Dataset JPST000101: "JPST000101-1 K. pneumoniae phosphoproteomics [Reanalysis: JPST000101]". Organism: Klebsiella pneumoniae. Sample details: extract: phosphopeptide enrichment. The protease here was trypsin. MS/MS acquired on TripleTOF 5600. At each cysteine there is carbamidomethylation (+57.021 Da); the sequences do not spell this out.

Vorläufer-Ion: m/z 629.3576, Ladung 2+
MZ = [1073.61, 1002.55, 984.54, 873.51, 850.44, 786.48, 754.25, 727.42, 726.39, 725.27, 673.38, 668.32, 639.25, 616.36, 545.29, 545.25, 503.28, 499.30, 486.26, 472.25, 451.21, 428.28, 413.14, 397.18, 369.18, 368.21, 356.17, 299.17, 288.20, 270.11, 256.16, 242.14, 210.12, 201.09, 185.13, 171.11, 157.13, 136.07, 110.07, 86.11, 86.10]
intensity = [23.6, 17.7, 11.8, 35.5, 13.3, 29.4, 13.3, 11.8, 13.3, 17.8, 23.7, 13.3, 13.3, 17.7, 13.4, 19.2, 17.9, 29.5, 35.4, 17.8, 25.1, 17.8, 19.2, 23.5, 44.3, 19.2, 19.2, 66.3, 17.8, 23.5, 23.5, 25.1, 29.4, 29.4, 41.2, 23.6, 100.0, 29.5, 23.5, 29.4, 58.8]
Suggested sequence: ALAESIGIQVEK 0.99
Molecular formula: C55H96N14O19 | Calculated mass: 1256.6976 Da | Error: +2.4 ppm | Bonds covered: 7 of 11 | Measured neutral mass: 1256.701 Da
Fragment assignments: 86.10 imm. L/I | 157.13 a_2+ | 185.13 b_2+ | 486.26 y_4-NH3+ | 503.28 y_4+ | 616.36 y_5+ | 673.38 y_6+ | 786.48 y_7+ | 873.51 y_8+ | 984.54 y_9-H2O+ | 1002.55 y_9+